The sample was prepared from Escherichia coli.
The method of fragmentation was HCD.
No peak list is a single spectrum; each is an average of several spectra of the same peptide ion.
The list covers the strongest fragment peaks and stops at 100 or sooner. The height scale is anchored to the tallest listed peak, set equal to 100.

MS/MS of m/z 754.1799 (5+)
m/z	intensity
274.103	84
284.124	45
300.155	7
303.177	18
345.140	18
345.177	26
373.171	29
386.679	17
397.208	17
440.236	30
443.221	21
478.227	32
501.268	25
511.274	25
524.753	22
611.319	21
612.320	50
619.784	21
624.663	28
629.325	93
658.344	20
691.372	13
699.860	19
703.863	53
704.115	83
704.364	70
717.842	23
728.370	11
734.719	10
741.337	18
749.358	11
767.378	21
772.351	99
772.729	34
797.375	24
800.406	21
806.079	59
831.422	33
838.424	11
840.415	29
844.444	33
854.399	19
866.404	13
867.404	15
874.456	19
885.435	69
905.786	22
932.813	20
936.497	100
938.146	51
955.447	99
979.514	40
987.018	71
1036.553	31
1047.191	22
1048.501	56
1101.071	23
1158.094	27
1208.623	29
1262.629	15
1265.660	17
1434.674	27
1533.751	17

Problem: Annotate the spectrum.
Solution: 303.177 -> y2; 440.236 -> y3; 511.274 -> y4; 612.320 -> y5; 772.351 -> y6; 386.679 -> y6^2; 885.435 -> y7; 443.221 -> y7^2; 1048.501 -> y8; 524.753 -> y8^2; 1262.629 -> y10; 1434.674 -> y12; 717.842 -> y12^2; 1533.751 -> y13; 767.378 -> y13^2; 831.422 -> y14^2; 936.497 -> y16^2; 624.663 -> y16^3; 987.018 -> y17^2; 658.344 -> y17^3; 1036.553 -> y18^2; 691.372 -> y18^3; 1101.071 -> y19^2; 1158.094 -> y20^2; 1208.623 -> y21^2; 806.079 -> y21^3; 938.146 -> y25^3; 274.103 -> b3; 373.171 -> b4; 501.268 -> b5; 629.325 -> b6; 840.415 -> b8; 955.447 -> b9; 478.227 -> b9^2; 619.784 -> b12^2; 611.319 -> b6-H2O; 345.177 -> a4; 284.124 -> internal-PGE; 300.155 -> internal-GEI; 345.140 -> internal-TNE; 397.208 -> internal-PGEI

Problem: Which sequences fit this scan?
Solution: TGDVKQPNDPGEITNEVTPIKVGDTLYLC[+57.0215]TAHQR
Certainty: secure, 99%

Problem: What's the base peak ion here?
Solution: m/z 936.497 corresponds to y16^2, i.e. the last 16 residues (PIKVGDTLYLCTAHQR), charge 2+.

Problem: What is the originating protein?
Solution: Quinoprotein glucose dehydrogenase (gcd, P15877), residues 202 to 235.